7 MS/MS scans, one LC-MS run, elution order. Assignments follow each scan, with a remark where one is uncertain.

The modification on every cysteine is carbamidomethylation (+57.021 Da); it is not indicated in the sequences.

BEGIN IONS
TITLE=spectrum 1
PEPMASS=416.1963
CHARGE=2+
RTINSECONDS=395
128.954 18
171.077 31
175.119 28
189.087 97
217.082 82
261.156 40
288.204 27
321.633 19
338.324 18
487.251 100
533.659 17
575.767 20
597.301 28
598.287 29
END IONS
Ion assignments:
- y2, 261.156
- y4, 487.251
- b2, 217.082
- y5-H2O, 597.301
- y5-NH3, 598.287
- a2, 189.087
Potential peptides:
1) SEQPENK [95%]
Modified residues: none
Molecular formula: C33H54N10O15
Precursor mass error: +1.2 ppm
Cleavages seen: 3 of 6
Protein: Heat shock protein beta-1 (HSPB1, Q3T149)
Stretches of unproven order: S1-E2, P4-E5, N6-K7

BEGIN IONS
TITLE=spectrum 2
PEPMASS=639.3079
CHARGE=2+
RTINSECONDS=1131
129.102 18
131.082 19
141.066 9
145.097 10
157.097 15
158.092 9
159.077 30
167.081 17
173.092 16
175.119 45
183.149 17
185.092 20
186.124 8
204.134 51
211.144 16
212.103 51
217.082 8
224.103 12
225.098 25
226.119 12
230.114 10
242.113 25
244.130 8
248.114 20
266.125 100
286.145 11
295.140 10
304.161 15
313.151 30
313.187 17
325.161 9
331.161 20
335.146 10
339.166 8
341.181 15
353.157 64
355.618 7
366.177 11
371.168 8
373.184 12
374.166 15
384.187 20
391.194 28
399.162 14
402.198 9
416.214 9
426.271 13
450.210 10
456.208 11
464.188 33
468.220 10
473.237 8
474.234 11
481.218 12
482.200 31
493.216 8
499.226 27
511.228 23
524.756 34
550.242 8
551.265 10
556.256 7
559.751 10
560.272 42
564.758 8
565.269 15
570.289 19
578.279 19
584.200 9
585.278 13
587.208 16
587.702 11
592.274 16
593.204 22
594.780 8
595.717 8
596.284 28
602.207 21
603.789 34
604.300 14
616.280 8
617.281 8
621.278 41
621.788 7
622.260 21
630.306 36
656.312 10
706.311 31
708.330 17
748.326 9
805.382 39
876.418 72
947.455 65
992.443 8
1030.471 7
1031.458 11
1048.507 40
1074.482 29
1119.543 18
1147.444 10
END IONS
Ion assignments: no assignments
Potential peptides: unassigned

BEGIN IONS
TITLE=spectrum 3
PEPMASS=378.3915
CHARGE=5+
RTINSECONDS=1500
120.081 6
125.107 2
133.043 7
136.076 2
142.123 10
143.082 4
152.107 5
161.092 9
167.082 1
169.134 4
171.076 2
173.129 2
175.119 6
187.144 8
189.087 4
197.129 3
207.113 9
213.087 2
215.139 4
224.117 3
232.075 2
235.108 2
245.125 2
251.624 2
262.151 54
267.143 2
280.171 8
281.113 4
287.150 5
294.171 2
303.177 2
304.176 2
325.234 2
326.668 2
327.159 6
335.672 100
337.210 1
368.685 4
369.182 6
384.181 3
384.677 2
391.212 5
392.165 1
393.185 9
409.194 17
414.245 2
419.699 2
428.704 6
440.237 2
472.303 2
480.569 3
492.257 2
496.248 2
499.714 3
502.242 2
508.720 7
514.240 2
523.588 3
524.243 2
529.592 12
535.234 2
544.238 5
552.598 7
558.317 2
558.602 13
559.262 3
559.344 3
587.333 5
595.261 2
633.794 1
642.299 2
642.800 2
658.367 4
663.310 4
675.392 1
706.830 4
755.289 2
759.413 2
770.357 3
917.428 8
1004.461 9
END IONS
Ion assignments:
- y1, 175.119
- y2, 262.151
- y4²⁺, 267.143
- y5²⁺, 335.672
- y5³⁺, 224.117
- y6²⁺, 393.185
- y7²⁺, 428.704
- y8²⁺, 508.720
- y9²⁺, 544.238
- y11²⁺, 642.299
- y12³⁺, 480.569
- y13³⁺, 529.592
- y14³⁺, 558.602
- b2, 215.139
- b5²⁺, 303.177
- y2-NH3, 245.125
- y5-H2O²⁺, 326.668
- y5-NH3²⁺, 327.159
- y6-H2O²⁺, 384.181
- y6-NH3²⁺, 384.677
- y7-H2O²⁺, 419.699
- y8-H2O²⁺, 499.714
- y9-H2O²⁺, 535.234
- b2-H2O, 197.129
- b5-H2O, 587.333
- b5-H2O²⁺, 294.171
- a2, 187.144
- int. TS-CO, 161.092
- int. TS-H2O, 171.076
- int. TS, 189.087
- int. SF-CO, 207.113
- int. AC, 232.075
- int. SF, 235.108
- int. FR, 304.176
- int. SFR, 391.212
- int. N[Deamidated]HR, 409.194
- int. TSFR, 492.257
- imm(F), 120.081
- imm(C(cam)), 133.043
- y11²⁺ iso1, 642.800
Potential peptides:
1) LTSFRPVACAN[Deamidated]HRDSR [99%]
Modified residues: deamidation on N11
Molecular formula: C78H126N28O25S
Precursor mass error: +2.2 ppm
Cleavages seen: 12 of 15
Protein: Beta-crystallin A4 (CRYBA4, P11842)
Stretches of unproven order: L1-T2, P6-V7, R13-D14

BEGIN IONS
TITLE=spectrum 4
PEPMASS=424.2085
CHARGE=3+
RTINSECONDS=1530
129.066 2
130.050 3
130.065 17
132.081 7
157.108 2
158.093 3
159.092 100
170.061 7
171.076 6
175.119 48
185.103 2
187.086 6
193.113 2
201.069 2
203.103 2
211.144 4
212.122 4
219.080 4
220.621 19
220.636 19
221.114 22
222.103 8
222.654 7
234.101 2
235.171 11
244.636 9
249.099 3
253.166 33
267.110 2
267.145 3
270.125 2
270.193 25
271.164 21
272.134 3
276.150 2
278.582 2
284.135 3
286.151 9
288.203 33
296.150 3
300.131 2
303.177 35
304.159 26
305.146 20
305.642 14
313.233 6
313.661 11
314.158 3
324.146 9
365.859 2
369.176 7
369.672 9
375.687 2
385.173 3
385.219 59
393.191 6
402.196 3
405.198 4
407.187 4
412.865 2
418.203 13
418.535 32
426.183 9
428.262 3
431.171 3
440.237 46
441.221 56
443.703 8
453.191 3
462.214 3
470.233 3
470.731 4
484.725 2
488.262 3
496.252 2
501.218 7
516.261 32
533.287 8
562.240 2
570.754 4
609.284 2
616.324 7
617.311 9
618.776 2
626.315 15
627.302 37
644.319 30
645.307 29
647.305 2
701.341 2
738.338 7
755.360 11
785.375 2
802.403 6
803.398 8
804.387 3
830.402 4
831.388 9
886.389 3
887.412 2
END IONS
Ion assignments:
- y1, 175.119
- y2, 303.177
- y3, 440.237
- y3²⁺, 220.621
- y4, 626.315
- y4²⁺, 313.661
- y5, 755.360
- y6, 886.389
- y6²⁺, 443.703
- y7²⁺, 501.218
- b2, 270.193
- b3, 385.219
- b3²⁺, 193.113
- b4, 516.261
- b5, 645.307
- b6, 831.388
- b7²⁺, 484.725
- y1-H2O, 157.108
- y1-NH3, 158.093
- y2-NH3, 286.151
- y4-NH3, 609.284
- y4-NH3²⁺, 305.146
- y5-NH3, 738.338
- y5-NH3²⁺, 369.672
- y8-NH3²⁺, 570.754
- b2-NH3, 253.166
- b6-H2O²⁺, 407.187
- a4, 488.262
- a5, 617.311
- precursor-H2O³⁺, 418.203
- precursor-NH3³⁺, 418.535
- int. RD, 272.134
- int. WH-CO, 296.150
- int. WH, 324.146
- int. Q[Deamidated]WH, 453.191
- imm(W), 159.092
Potential peptides:
1) IRDMQ[Deamidated]WHQR [85%]
2) IRDMQWHQ[Deamidated]R [10%]
These differ only in where the modification sits.
Modified residues: deamidation on Q5
Molecular formula: C54H83N19O15S
Precursor mass error: -0.0 ppm
Cleavages seen: 7 of 8
Protein: Beta-crystallin B2 (CRYBB2, P02522)
Stretches of unproven order: I1-R2

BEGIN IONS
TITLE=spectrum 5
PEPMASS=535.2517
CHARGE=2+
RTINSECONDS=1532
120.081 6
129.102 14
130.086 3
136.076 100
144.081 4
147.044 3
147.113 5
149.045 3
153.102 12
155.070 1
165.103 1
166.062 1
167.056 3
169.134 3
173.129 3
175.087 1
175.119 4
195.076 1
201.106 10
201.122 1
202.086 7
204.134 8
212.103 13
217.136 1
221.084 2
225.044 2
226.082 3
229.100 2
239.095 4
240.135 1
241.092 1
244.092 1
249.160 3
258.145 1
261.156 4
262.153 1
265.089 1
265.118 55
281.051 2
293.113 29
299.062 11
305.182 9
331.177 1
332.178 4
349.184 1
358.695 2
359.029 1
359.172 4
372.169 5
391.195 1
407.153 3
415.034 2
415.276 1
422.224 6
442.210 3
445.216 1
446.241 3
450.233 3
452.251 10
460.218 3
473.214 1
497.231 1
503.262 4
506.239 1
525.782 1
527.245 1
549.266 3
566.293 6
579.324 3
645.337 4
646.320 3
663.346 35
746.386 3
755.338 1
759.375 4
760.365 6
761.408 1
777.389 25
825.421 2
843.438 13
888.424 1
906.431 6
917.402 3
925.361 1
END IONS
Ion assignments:
- y1, 147.113
- y2, 204.134
- y3, 305.182
- y4, 452.251
- y5, 566.293
- y6, 663.346
- y6²⁺, 332.178
- y7, 777.389
- y8, 906.431
- b2, 293.113
- b3, 407.153
- y1-H2O, 129.102
- y1-NH3, 130.086
- y5-NH3, 549.266
- y6-H2O, 645.337
- y6-NH3, 646.320
- y7-H2O, 759.375
- y7-NH3, 760.365
- y8-H2O, 888.424
- a2, 265.118
- int. NP, 212.103
- int. EN-H2O, 226.082
- int. EN, 244.092
- int. PNF, 359.172
- int. PNFT, 460.218
- int. NPNF, 473.214
- imm(F), 120.081
- imm(Y), 136.076
Potential peptides:
1) YENPNFTGK [99%]
Modified residues: none
Molecular formula: C48H68N12O16
Precursor mass error: +1.1 ppm
Cleavages seen: 8 of 8
Protein: Beta-crystallin B2 (CRYBB2, P02522)
Stretches of unproven order: none

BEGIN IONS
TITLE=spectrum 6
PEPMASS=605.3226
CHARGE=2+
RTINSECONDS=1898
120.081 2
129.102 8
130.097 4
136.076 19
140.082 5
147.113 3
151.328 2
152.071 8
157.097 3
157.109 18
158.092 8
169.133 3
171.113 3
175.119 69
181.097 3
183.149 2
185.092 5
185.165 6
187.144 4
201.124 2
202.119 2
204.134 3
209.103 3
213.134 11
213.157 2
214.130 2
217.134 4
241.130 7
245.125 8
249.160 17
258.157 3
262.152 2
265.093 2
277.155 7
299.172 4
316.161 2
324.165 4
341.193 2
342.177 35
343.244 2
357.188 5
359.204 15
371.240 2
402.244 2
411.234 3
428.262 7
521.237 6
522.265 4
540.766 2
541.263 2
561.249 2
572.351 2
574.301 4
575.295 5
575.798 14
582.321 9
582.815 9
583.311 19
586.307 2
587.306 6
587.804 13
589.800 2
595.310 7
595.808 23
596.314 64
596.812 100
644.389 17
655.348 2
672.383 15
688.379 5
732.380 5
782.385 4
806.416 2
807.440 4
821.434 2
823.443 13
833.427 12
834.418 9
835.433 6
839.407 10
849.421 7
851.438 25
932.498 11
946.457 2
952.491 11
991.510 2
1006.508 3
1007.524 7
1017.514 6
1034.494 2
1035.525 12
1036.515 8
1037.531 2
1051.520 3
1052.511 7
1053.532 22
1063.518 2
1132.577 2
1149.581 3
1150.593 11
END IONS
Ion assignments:
- y1, 175.119
- y2, 262.152
- y3, 359.204
- y4, 522.265
- y6, 782.385
- y7, 839.407
- y8, 952.491
- y9, 1053.532
- b2, 258.157
- b3, 371.240
- b4, 428.262
- b6, 688.379
- b7, 851.438
- b9, 1035.525
- y1-H2O, 157.109
- y1-NH3, 158.092
- y2-NH3, 245.125
- y3-H2O, 341.193
- y3-NH3, 342.177
- y9-NH3, 1036.515
- b2-NH3, 241.130
- b4-NH3, 411.234
- b7-H2O, 833.427
- b7-NH3, 834.418
- b9-H2O, 1017.514
- a3, 343.244
- a7, 823.443
- precursor-H2O²⁺, 596.314
- precursor-NH3²⁺, 596.812
- int. PS-CO, 157.097
- int. LG, 171.113
- int. PS, 185.092
- int. P[Oxidation]FYP, 521.237
- imm(F), 120.081
- imm(Y), 136.076
Potential peptides:
1) RTLGP[Oxidation]FYPSR [70%]

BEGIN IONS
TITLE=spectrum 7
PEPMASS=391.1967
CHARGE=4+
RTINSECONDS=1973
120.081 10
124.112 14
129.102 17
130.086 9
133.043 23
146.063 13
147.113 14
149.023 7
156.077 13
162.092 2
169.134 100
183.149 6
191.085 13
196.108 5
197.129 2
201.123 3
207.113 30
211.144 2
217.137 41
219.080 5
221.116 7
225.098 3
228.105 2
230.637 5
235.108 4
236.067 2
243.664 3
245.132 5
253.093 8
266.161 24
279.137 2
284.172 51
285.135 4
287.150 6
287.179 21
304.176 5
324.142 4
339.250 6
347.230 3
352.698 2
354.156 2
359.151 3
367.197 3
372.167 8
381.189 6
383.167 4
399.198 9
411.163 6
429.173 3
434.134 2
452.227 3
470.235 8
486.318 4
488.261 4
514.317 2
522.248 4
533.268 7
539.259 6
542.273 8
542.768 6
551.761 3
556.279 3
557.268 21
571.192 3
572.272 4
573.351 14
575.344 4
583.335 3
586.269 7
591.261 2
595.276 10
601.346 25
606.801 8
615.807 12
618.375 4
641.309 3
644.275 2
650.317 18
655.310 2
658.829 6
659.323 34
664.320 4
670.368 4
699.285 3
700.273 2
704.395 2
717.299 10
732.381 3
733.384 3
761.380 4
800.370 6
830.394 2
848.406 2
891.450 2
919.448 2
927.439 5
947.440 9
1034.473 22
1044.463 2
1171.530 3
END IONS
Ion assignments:
- y1, 147.113
- y2, 284.172
- y3, 399.198
- y4, 470.235
- y5, 557.268
- y5²⁺, 279.137
- y6, 717.299
- y6²⁺, 359.151
- y8, 927.439
- y9²⁺, 542.273
- y10²⁺, 615.807
- y11²⁺, 659.323
- b2, 245.132
- b6, 732.381
- y1-H2O, 129.102
- y1-NH3, 130.086
- y2-H2O, 266.161
- y3-H2O, 381.189
- y4-H2O, 452.227
- y5-H2O, 539.259
- y6-H2O, 699.285
- y6-NH3, 700.273
- y9-H2O²⁺, 533.268
- y10-H2O²⁺, 606.801
- y11-H2O²⁺, 650.317
- a2, 217.137
- a6, 704.395
- int. SAN[Deamidated]H, 411.163
- int. CSAN[Deamidated], 434.134
- int. SFRP, 488.261
- int. FRPI, 514.317
- int. MSFR, 522.248
- int. PICSAN[Deamidated], 644.275
- imm(F), 120.081
- imm(C(cam)), 133.043
Potential peptides:
1) LMSFRPICSAN[Deamidated]HK [99%]
Modified residues: deamidation on N11
Molecular formula: C67H108N20O19S2
Precursor mass error: +2.3 ppm
Cleavages seen: 11 of 12
Protein: Beta-crystallin A3 (CRYBA1, P11843)
Stretches of unproven order: L1-M2

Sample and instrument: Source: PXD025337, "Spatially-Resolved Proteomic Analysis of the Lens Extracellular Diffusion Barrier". The sample was prepared from Bos taurus. The study characterises proteins that may form the extracellular diffusion barrier in the bovine lens. Three regions of the lens cortex, defined by dye penetration, were isolated by laser capture microdissection. Soluble and insoluble protein fractions from each region were compared by quantitative proteomics. Laser capture microdissection of three cortical regions; soluble and insoluble fractions prepared; reduction, alkylation, Lys-C/trypsin digestion; LC-MS/MS on Q Exactive Plus. The sample: material: lens cortex (laser capture microdissected). The digest was prepared with trypsin. The instrument was Q Exactive Plus, and the fragmentation method was HCD.